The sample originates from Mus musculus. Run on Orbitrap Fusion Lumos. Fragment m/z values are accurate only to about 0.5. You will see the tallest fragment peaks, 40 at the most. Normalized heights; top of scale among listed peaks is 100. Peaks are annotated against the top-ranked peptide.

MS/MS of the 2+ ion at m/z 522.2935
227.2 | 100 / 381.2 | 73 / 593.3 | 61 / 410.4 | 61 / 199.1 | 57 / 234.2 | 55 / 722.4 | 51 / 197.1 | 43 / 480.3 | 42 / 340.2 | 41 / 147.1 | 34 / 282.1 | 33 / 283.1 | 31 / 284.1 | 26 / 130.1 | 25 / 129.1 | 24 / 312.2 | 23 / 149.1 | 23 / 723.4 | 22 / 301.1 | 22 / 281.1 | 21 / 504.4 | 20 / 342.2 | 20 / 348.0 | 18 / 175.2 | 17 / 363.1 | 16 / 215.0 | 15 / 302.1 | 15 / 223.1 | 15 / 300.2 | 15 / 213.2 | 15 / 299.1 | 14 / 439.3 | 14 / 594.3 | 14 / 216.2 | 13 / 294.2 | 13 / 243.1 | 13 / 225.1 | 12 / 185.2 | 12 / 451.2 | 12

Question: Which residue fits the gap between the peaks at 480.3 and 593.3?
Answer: They sit 113.0 apart, and that matches leucine or isoleucine (L/I) (residue mass 113.1).

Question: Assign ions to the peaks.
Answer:
129.1	y1-H2O
130.1	y1-NH3
147.1	y1
197.1	a2
225.1	b2
234.2	y2
294.2	a3
381.2	y3
410.4	y7++
451.2	b4
480.3	y4
593.3	y5
594.3	y5 13C
722.4	y6
723.4	y6 13C

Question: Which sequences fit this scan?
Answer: (pyro)-QLPEIVFSK
Chance of being right: 99%

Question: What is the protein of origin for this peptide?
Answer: Protein GPR107 (Gpr107, Q8BUV8), residues 139 to 147.

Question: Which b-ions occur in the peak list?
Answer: b2 and b4.

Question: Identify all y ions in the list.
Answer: y1, y2, y3, y4, y5, y6 and y7.

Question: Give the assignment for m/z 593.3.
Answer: At m/z 593.3 the ion is y5, which denotes the last 5 residues (IVFSK), charge 1+.